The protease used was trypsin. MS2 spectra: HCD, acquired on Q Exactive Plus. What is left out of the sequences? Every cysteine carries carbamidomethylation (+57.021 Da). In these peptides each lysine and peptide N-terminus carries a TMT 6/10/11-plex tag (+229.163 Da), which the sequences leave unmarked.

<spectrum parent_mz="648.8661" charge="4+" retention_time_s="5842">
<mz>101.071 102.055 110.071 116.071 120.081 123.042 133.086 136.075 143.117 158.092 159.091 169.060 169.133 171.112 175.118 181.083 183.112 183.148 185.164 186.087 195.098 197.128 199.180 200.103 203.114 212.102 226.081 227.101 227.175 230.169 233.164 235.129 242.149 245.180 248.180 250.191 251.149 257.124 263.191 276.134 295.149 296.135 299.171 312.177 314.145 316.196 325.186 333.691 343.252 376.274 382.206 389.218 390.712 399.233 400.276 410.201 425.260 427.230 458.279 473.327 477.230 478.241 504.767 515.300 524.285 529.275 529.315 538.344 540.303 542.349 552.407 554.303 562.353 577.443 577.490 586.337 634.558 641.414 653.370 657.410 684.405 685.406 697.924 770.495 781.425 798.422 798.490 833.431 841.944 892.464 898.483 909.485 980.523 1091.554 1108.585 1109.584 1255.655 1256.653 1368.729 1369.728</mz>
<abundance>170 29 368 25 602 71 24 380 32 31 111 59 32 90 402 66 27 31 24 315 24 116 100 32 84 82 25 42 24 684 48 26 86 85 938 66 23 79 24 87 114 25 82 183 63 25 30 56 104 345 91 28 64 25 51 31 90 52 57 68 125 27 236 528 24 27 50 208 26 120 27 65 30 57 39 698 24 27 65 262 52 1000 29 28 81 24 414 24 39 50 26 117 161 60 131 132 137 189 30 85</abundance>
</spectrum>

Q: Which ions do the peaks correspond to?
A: 685.406: b5 | 586.337: b4 | 230.169: tag ion | 120.081: immonium F | 515.300: b3 | 798.490: b6 | 175.118: y1 | 110.071: immonium H | 186.087: int. GQ | 657.410: a5 | 538.344: y4 | 1256.653: y10 iso1 | 312.177: y2 | 101.071: immonium Q | 980.523: y8 | 1255.655: y10 | 1109.584: y9 iso1 | 1108.585: y9 | 909.485: y7 | 295.149: y2-NH3 | 343.252: b1 | 199.180: int. IL-CO | 171.112: int. AV | 425.260: y3 | 276.134: int. FQ | 242.149: int. QL | 299.171: int. GQL | 781.425: y6 | 257.124: int. QQ | 653.370: y5 | 314.145: int. GAGQ | 1091.554: y9-NH3 | 400.276: b2 | 892.464: y7-NH3 | 143.117: int. AV-CO | 200.103: int. QA | 158.092: y1-NH3 | 1368.729: y11 | 770.495: a6 | 389.218: int. QLF | 227.175: int. IL | 251.149: int. LH

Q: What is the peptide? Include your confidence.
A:
1. LGDAVILGAGQLFQAQQDLLHR (confidence 99%)

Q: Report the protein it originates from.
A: Nuclear pore complex protein Nup160 (Nup160, Q9Z0W3), residues 710 to 731.